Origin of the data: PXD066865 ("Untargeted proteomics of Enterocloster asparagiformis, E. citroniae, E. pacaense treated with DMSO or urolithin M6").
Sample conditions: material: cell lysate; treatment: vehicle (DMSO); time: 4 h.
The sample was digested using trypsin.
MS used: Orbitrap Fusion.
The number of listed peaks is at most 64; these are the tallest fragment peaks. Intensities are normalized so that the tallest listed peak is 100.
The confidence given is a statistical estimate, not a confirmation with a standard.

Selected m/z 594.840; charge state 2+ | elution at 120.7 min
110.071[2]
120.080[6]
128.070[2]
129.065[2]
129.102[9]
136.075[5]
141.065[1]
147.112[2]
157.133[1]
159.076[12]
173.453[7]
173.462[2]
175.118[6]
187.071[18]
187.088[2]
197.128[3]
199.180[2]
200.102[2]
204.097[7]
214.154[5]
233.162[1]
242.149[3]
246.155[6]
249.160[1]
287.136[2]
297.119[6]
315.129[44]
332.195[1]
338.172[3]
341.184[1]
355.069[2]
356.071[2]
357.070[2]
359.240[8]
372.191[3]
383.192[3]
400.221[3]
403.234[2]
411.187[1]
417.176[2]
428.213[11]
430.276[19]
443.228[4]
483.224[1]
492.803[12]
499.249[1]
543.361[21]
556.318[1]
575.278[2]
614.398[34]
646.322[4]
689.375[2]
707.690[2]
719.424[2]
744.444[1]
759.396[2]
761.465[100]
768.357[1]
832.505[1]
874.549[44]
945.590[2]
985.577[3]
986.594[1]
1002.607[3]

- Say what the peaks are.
  120.080: imm. F, 159.076: a2, 175.118: y1, 187.071: b2, 200.102: int(AQ), 214.154: int(QI-28), 242.149: int(QI), 246.155: y2, 287.136: a3, 297.119: b3-18, 315.129: b3, 332.195: int(IFA), 359.240: y3, 400.221: a4, 403.234: int(FALA), 411.187: b4-17, 428.213: b4, 430.276: y4, 543.361: y5, 575.278: b5, 614.398: y6, 646.322: b6, 744.444: y7-17, 759.396: b7, 761.465: y7, 874.549: y8, 985.577: y9-17, 1002.607: y9

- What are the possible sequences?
  DAQIFALAIAR (99%)

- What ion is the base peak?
  m/z 761.465 is assigned as y7, that is, the last 7 residues (FALAIAR), charge 1+.

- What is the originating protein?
  M28 family peptidase (GPL26_04560, A0A3E2VTL2, Enterocloster citroniae), residues 408 to 418 (shared; other genes: 1).

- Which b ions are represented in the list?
  b2, b3, b4, b5, b6 and b7.